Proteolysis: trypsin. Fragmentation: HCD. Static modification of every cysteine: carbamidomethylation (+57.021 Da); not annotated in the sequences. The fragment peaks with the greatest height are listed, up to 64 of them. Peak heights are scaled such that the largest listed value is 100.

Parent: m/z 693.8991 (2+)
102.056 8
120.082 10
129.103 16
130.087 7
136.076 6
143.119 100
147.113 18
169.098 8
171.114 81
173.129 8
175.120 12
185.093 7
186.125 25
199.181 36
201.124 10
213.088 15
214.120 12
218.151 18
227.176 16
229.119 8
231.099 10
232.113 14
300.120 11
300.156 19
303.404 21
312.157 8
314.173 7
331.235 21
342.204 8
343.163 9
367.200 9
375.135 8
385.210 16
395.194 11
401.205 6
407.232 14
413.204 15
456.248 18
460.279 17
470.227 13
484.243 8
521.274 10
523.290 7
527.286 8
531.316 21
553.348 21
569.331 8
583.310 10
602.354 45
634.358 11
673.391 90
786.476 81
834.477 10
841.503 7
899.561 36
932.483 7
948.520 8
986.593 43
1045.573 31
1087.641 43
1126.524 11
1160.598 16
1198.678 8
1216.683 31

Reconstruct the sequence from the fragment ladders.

Converting the precursor at m/z 693.8991 (2+) to neutral mass gives 1385.784 Da.

The y ions, taken from the C-terminus, build up from water plus a proton (19.018):
y1 147.113: +128.095 = K
y2 218.151: +71.038 = A
y3 331.235: +113.084 = L/I
y4 460.279: +129.044 = E
y5 531.316: +71.037 = A
y6 602.354: +71.038 = A
y7 673.391: +71.037 = A
y8 786.476: +113.085 = L/I
y9 899.561: +113.085 = L/I
y10 986.593: +87.032 = S
y11 1087.641: +101.048 = T
y12 1216.683: +129.042 = E
Delta (MH+ - last y): 170.11 = possibly A + V, or G + L/I (order not shown)

The b ions, taken from the N-terminus, build up from a proton (1.007):
b2 171.114: +170.107 = possibly A + V, or G + L/I (order not shown)
b3 300.156: +129.042 = E
b4 401.205: +101.049 = T

Putting the steps together: [gap 170.107]ETSLLAAAELAK. This is not a full sequence. Read L as L or I.

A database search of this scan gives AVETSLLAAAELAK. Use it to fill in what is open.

- AV: calculated 170.106, observed 170.107
Calculated mass 1385.777 Da; observed 1385.784 Da.

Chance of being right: 0.99
Marked peaks: {"immonium E": 102.056, "y1-H2O": 129.103, "y1-NH3": 130.087, "a2": 143.119, "y1": 147.113, "b2": 171.114, "internal-LL-CO": 199.181, "y2-NH3": 201.124, "internal-ET-H2O": 213.088, "internal-AAA": 214.120, "y2": 218.151, "internal-LL": 227.176, "internal-VE": 229.119, "internal-ET": 231.099, "b3": 300.156, "internal-AEL": 314.173, "y3": 331.235, "internal-AAAE": 343.163, "internal-AAEL": 385.210, "b4": 401.205, "y4": 460.279, "b5-H2O": 470.227, "y5": 531.316, "b6-H2O": 583.310, "y6": 602.354, "y7": 673.391, "y8": 786.476, "y9": 899.561, "y10": 986.593, "y11": 1087.641, "y12-H2O": 1198.678, "y12": 1216.683}